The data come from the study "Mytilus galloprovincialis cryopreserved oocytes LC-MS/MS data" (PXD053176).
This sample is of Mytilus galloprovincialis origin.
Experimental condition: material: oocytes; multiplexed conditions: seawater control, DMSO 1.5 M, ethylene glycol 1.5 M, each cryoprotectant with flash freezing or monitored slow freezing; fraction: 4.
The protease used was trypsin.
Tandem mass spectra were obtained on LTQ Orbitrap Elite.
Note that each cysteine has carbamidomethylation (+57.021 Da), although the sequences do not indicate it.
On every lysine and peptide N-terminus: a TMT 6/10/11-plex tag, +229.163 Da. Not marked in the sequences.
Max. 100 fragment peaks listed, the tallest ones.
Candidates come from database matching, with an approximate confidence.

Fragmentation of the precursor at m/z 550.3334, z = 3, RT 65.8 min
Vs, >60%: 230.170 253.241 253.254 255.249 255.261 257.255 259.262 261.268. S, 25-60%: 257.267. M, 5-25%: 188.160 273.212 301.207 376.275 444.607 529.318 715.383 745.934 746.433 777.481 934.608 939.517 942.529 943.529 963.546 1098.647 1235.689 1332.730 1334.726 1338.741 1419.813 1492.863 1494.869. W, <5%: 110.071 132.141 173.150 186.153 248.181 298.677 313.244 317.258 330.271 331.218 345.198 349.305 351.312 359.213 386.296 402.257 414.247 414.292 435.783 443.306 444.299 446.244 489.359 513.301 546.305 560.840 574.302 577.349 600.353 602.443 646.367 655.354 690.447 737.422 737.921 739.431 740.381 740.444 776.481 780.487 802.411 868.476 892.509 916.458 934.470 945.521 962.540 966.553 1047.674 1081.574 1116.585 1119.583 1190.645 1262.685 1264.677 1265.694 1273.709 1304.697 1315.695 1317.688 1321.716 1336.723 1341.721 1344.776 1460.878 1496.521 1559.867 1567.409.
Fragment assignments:
376.28	y1+ +K
934.61	y4+ +SNK
560.84	y6++ +AD
1235.69	y7+ +D
301.21	b1+ +A
414.29	b2+ +L
529.32	b3+ +D
600.35	b4+ +A
715.38	b5+ +D
802.41	b6+ +S
916.46	b7+ +N
1273.71	b8+ +K
273.21	a1+
386.30	a2+
230.17	intact tag
Proposed peptide: ALDADSNKK
Assignment confidence: probable, 90%
Theoretical neutral mass: 1647.9764 Da; Intensity explained: 16%; Bond coverage: 8 of 8; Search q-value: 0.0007